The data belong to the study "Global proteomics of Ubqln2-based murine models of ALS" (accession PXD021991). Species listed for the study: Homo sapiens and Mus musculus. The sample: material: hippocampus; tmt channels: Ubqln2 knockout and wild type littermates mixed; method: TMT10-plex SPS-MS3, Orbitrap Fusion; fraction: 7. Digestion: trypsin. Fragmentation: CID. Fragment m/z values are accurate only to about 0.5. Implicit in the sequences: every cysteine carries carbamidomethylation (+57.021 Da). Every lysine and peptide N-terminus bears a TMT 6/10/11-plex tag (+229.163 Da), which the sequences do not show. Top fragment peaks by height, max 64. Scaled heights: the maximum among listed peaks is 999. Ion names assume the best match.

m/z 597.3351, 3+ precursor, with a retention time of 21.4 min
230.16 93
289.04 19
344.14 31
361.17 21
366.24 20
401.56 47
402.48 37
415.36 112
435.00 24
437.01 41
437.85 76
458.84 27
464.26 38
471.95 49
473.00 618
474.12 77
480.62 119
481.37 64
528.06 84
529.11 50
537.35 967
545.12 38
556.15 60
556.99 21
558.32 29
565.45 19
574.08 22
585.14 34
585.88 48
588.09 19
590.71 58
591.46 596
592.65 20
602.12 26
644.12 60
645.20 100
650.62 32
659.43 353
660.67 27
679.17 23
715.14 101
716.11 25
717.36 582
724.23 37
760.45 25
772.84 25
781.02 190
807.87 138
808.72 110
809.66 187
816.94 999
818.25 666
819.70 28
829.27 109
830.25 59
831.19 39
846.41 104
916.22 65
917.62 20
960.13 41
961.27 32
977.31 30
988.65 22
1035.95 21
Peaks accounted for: 537.35 y5²⁺, 591.46 p-H2O³⁺, 717.36 b4, 659.43 y7²⁺ or b7²⁺, 480.62 b6²⁺, 829.27 b5-NH3, 846.41 b5, 715.14 y8-H2O²⁺ or y8-NH3²⁺, 830.25 b5-NH3+i, 585.14 b3-NH3, 344.14 b1, 602.12 b3
Top candidate: NEEDENKPK (0.98)
PTMs: only the fixed ones; Elemental formula: C68[13C]12H131N16[15N]3O26; Monoisotopic mass: 1788.9826 Da; Mass error: +0.5 ppm; Bond coverage: 5 of 8; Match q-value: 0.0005